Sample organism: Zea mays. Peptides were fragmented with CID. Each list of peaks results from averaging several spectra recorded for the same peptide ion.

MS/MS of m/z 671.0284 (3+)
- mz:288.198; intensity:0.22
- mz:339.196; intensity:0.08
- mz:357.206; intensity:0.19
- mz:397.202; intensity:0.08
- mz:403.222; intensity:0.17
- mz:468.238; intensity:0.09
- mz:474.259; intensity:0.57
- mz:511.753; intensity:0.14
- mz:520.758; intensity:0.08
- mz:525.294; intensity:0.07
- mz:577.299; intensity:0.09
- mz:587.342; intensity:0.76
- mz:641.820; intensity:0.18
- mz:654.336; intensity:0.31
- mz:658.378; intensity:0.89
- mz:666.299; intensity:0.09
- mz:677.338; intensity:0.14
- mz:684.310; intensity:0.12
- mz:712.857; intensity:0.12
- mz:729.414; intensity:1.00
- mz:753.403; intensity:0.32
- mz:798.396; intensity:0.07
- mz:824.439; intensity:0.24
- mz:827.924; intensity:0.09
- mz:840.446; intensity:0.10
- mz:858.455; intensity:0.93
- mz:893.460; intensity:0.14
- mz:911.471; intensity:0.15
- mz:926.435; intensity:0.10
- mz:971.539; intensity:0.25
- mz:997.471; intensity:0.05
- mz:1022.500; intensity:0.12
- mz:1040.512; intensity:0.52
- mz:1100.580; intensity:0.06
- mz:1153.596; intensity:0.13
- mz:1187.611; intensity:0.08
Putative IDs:
- DKIPAEVASEIEAAIADLR, 0.99
Calculated mass: 2010.0633 Da | Matched intensity: 95% | Bond coverage: 14 of 18 | Residues whose order the peaks leave open: D1-I3, P4-A5, L18-R19
Assigned peaks: 729.414 is y7 | 858.455 is y8 | 658.378 is y6 | 587.342 is y5 | 474.259 is y4 | 1040.512 is b10 | 753.403 is b7 | 654.336 is b6 | 971.539 is y9 | 824.439 is b8 | 288.198 is y2 | 357.206 is b3 | 641.820 is b12^2+ | 403.222 is y3 | 911.471 is b9 | 677.338 is b13^2+ | 511.753 is b10-H2O^2+ | 893.460 is b9-H2O | 1153.596 is b11 | 712.857 is b14^2+ | 1022.500 is b10-H2O | 840.446 is y8-H2O | 577.299 is b11^2+ | 468.238 is int. PAEVA | 827.924 is y16^2+ | 397.202 is int. PAEV | 520.758 is b10^2+ | 339.196 is b3-H2O | 1187.611 is y11 | 525.294 is b5 | 1100.580 is y10